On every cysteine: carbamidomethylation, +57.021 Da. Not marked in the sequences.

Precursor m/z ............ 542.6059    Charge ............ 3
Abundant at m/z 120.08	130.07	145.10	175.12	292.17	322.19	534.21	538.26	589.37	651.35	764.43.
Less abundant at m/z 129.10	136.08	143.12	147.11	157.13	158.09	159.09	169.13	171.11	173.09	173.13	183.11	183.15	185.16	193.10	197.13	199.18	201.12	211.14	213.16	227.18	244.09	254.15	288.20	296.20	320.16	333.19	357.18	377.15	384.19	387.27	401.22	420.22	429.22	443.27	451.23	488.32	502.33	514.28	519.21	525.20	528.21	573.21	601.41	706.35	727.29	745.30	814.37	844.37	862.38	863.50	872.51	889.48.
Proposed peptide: TASSDEATVLLSEFR
Match confidence: 0.99
Modified residues: none
Theoretical neutral mass: 1624.7944 Da
Error: +0.9 ppm
Explained intensity: 48%
Backbone bonds with an ion: 8 of 14
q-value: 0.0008
Residues the ladder does not order: T1-A2, S3-T8
Ion assignments: {"y4": 538.26, "y5": 651.35, "y6": 764.43, "y1": 175.12, "F immonium": 120.08, "y2": 322.19, "a2": 145.10, "LL-CO internal": 199.18, "b8-H2O": 745.30, "b2": 173.09, "VL-CO internal": 185.16, "y3": 451.23, "TV-CO internal": 173.13, "TV-H2O internal": 183.11, "TV internal": 201.12, "b9-H2O": 844.37, "y7": 863.50, "VL internal": 213.16, "b6-H2O": 573.21, "y1-NH3": 158.09, "b9": 862.38, "LL internal": 227.18}

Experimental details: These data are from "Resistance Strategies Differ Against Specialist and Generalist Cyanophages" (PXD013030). Sample conditions: organism: Synechococcus; treatment: cyanophage infection. The proteins were cleaved with trypsin. MS2 spectra: HCD, acquired on Q Exactive.